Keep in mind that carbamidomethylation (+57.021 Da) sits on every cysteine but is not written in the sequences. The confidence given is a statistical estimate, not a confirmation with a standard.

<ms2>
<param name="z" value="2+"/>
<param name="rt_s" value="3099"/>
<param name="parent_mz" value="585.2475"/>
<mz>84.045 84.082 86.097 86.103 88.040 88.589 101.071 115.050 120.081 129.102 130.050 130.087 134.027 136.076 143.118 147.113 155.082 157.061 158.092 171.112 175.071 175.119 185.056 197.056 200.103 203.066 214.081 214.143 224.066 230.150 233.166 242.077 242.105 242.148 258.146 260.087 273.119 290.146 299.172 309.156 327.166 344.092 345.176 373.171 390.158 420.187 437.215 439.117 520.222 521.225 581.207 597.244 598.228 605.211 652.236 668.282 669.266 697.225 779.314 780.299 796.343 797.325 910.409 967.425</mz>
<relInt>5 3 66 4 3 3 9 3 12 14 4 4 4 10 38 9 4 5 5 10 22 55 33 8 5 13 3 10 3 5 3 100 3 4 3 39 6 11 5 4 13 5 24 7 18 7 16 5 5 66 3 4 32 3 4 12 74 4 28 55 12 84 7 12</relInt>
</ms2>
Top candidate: DSGIQ[+0.9840]ACFDR
Posterior probability: 0.40
Neutral mass: 1168.480 Da
Fragment matches:
| m/z | ion |
|---|---|
| 175.12 | y1 |
| 290.15 | y2 |
| 437.22 | y3 |
| 597.24 | y4 |
| 668.28 | y5 |
| 797.33 | y6 |
| 910.41 | y7 |
| 967.43 | y8 |
| 203.07 | b2 |
| 260.09 | b3 |
| 373.17 | b4 |
| 158.09 | y1-NH3 |
| 273.12 | y2-NH3 |
| 420.19 | y3-NH3 |
| 779.31 | y6-H2O |
| 780.30 | y6-NH3 |
| 390.16 | y6-H2O 2+ |
| 185.06 | b2-H2O |
| 242.08 | b3-H2O |
| 88.04 | a1 |
| 175.07 | a2 |
| 345.18 | a4 |
| 143.12 | internal GI-CO |
| 171.11 | internal GI |
| 258.15 | internal SGI |
| 86.10 | Imm-L/I |
| 120.08 | Imm-F |

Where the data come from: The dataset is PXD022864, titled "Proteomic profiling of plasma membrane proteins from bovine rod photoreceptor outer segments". Species listed for the study: Bos taurus and Mus musculus. Recorded for this sample: material: retina serial section; section number: 1. Digestion enzyme: trypsin. Which instrument and fragmentation? Q Exactive HF and HCD.